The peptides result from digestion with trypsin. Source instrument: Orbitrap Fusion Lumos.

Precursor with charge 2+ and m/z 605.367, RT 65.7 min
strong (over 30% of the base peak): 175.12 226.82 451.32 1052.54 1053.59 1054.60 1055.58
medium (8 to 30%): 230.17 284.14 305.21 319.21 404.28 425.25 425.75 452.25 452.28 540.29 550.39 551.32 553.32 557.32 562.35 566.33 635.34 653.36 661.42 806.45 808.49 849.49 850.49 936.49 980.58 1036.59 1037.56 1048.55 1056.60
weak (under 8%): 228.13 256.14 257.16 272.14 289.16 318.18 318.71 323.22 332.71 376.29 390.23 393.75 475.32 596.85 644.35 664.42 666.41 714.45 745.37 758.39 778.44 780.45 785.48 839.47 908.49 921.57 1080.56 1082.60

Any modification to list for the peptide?
Yes, a TMTpro tag on the N-terminus.

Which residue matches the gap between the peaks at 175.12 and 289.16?
Here the gap is 114.04, a match for asparagine (N) with its residue mass of 114.04.

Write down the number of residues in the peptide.
Its length is 8 residues.

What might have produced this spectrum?
[TMTpro]-VASVFINR
Conf.: confident
Other candidates: -

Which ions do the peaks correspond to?
y1 175.12
y2-NH3 272.14
y2 289.16
whole tag 305.21
a1 376.29
b1 404.28
b2 475.32
b3 562.35
precursor-NH3²⁺ 596.85
b4 661.42
y7 806.45
b5 808.49
b6 921.57